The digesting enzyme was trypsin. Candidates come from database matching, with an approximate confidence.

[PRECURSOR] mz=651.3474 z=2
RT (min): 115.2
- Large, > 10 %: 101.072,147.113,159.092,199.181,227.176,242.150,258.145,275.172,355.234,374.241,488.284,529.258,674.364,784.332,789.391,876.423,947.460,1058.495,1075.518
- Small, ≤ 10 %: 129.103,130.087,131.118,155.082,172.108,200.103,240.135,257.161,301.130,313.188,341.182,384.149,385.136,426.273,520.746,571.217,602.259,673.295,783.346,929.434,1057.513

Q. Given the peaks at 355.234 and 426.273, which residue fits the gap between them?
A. Gap of 71.039 observed, consistent with residue mass 71.037 for alanine (A).

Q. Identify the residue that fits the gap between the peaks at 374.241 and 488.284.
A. The peaks are 114.043 apart, matching asparagine (N) with residue mass 114.043.

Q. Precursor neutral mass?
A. A neutral mass of 1300.680 Da follows from (m/z − 1.00728) × 2.

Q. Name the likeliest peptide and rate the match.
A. LLQASDWNVQK
Probability: 0.99

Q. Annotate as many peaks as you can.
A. 101.072 = immonium Q; 129.103 = y1-H2O+; 130.087 = y1-NH3+; 147.113 = y1+; 159.092 = immonium W; 172.108 = internal-QA-CO; 199.181 = a2+; 200.103 = internal-QA; 227.176 = b2+; 242.150 = internal-LQ; 257.161 = y2-H2O+; 258.145 = y2-NH3+; 275.172 = y2+; 301.130 = internal-WN; 313.188 = internal-LQA; 355.234 = b3+; 374.241 = y3+; 426.273 = b4+; 488.284 = y4+; 529.258 = y9-H2O++; 674.364 = y5+; 789.391 = y6+; 876.423 = y7+; 947.460 = y8+; 1057.513 = y9-H2O+; 1058.495 = y9-NH3+; 1075.518 = y9+

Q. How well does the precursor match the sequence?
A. m/z calculated: 651.3461. Resulting error: +2.1 ppm.

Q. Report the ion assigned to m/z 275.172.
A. The peak at m/z 275.172 comes from y2+, that is, the last 2 residues (QK), charge 1+.

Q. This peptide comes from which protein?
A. ATP-dependent Clp protease ATP-binding subunit ClpX (clpX, O25926, Helicobacter pylori), residues 195 to 205.